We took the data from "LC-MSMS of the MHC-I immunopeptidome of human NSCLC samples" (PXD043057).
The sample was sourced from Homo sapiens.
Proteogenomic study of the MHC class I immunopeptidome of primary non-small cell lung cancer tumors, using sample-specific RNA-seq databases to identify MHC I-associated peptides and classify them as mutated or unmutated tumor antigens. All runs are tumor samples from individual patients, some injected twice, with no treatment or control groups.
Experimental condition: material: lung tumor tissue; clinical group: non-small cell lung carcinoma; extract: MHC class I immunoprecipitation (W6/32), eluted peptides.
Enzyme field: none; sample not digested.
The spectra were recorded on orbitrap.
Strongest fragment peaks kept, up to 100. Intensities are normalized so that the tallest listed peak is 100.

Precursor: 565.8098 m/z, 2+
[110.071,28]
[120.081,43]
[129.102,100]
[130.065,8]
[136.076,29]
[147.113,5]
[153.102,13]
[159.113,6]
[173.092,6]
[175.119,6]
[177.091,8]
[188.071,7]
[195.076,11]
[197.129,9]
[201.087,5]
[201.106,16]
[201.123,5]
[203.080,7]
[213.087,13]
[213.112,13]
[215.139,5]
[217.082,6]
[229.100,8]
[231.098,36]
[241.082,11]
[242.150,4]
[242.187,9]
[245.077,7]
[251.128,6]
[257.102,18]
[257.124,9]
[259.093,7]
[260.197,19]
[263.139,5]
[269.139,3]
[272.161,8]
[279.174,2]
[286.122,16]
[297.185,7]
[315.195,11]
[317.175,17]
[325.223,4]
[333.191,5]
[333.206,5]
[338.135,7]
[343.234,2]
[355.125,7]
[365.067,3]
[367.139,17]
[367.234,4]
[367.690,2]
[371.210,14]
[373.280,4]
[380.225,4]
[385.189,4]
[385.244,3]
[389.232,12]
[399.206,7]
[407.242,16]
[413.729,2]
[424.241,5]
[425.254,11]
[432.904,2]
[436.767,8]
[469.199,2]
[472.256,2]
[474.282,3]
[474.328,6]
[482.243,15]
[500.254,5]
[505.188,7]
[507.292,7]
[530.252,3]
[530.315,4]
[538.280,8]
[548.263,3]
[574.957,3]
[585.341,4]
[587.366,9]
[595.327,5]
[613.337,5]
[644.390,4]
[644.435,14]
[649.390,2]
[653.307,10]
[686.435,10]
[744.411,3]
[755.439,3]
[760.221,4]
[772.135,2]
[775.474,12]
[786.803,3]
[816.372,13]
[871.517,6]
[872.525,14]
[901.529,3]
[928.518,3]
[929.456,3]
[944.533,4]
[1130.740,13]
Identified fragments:
a2 231.098
b2-H2O 241.082
y2-H2O 242.187
b2 259.093
y2 260.197
b3-H2O 338.135
y3 373.280
y8 2+ 436.767
y4 474.328
y6 644.435
y7 775.474
y8 872.525
Proposed peptide: EEPMGITLKL (99%)
PTMs: none; Elemental formula: C50H87N11O16S; Error: -0.2 ppm; Matched intensity: 16%; Backbone bonds with an ion: 6 of 9; Protein match: 55 kDa erythrocyte membrane protein (MPP1, Q00013); Residues: 79-88; Protein's organism: Homo sapiens; Measured neutral mass: 1129.605 Da; Stretches of unproven order: G5-I6, K9-L10